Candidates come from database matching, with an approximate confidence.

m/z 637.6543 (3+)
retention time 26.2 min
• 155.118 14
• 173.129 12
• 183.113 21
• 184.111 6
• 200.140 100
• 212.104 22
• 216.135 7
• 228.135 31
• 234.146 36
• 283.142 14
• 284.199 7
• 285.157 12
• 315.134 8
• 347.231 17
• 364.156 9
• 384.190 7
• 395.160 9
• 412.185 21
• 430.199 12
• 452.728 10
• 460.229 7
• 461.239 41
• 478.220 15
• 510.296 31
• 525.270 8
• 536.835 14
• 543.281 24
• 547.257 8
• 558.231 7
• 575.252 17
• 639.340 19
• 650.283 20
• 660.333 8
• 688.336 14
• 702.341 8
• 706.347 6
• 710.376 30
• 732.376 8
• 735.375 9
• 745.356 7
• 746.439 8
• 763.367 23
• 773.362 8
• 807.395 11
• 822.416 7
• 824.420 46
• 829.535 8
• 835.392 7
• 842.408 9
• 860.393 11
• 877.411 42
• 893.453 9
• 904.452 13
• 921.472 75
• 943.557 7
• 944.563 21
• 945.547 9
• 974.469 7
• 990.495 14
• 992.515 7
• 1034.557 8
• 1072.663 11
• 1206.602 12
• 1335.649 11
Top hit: NLGYKEGDLPNAEYLSK [99%]
Modified residues: none
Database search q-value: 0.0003
Protein match: DegT/DnrJ/EryC1/StrS aminotransferase family protein (degT, D5RFH1)
Residues: 359-375
Species: Fusobacterium nucleatum
Stretches of unproven order: N1-L2, G7-D8, S16-K17
Ion assignments:
234.146 y2 +SK
347.231 y3 +L
510.296 y4 +Y
639.340 y5 +E
710.376 y6 +A
824.420 y7 +N
921.472 y8 +P
461.239 y8++
1034.557 y9 +L
1206.602 y11 +GD
1335.649 y12 +E
732.376 y13++ +K
228.135 b2 +NL
285.157 b3 +G
877.411 b8
990.495 b9 +L
216.135 y2-H2O
807.395 y7-NH3
904.452 y8-NH3
452.728 y8-NH3++
688.336 b6-NH3
745.356 b7-NH3
430.199 b8-H2O++
200.140 a2
184.111 internal PN-CO
212.104 internal PN
283.142 internal PNA
412.185 internal PNAE
575.252 internal PNAEY

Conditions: Organism of origin: Fusobacterium nucleatum subsp. nucleatum ATCC 23726. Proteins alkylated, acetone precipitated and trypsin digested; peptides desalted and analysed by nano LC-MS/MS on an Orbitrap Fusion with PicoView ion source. The sample: strain: ATCC 23726. Digestion: trypsin. Fragment spectra were generated by HCD and measured on Orbitrap Fusion.